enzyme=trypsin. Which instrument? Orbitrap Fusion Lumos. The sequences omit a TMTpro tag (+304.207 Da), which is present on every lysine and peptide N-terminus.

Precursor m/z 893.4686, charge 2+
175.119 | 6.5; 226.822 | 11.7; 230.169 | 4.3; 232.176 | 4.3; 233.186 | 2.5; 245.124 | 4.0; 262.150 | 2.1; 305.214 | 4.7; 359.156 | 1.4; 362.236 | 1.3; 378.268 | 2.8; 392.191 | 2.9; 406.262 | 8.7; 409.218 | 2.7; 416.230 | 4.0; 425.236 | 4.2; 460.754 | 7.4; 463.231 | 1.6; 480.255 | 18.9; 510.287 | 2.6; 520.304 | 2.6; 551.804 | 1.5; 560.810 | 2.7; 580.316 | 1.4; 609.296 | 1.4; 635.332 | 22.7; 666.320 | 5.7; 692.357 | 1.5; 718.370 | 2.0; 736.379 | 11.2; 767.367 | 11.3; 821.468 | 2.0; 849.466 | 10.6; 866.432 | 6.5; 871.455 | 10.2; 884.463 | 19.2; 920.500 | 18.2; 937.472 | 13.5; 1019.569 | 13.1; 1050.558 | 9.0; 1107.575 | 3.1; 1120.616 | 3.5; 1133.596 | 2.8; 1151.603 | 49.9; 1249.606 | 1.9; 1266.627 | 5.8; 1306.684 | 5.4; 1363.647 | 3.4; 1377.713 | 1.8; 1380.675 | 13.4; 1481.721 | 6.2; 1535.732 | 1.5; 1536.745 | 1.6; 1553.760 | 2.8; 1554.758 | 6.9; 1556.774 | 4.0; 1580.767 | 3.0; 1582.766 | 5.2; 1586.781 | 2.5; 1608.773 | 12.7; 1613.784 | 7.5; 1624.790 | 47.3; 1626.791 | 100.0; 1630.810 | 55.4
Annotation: y1+ (175.119); y2-NH3+ (245.124); y2+ (262.150); whole tag (305.214); int(TGEA) (359.156); a1+ (378.268); y3-NH3+ (392.191); b1+ (406.262); y3+ (409.218); y4-NH3+ (463.231); y4+ (480.255); b2+ (520.304); y5+ (609.296); b3+ (635.332); y6+ (666.320); b4-H2O+ (718.370); b4+ (736.379); y7+ (767.367); a5+ (821.468); b5+ (849.466); y8+ (866.432); precursor-H2O++ (884.463); b6+ (920.500); y9+ (937.472); b7+ (1019.569); y10+ (1050.558); b8+ (1120.616); y11-H2O+ (1133.596); y11+ (1151.603); y12-NH3+ (1249.606); y12+ (1266.627); b10+ (1306.684); y13-NH3+ (1363.647); b11+ (1377.713); y13+ (1380.675)
ID: TNDTLAVTGEAFSR
Estimated probability: 99%
Other possibilities: none found
Chemical formula: C70[13C]7H125N19[15N]2O27; Monoisotopic mass: 1784.9229 Da; Share of listed intensity explained: 48%; Bond coverage: 13 of 13; Residues the ladder does not order: none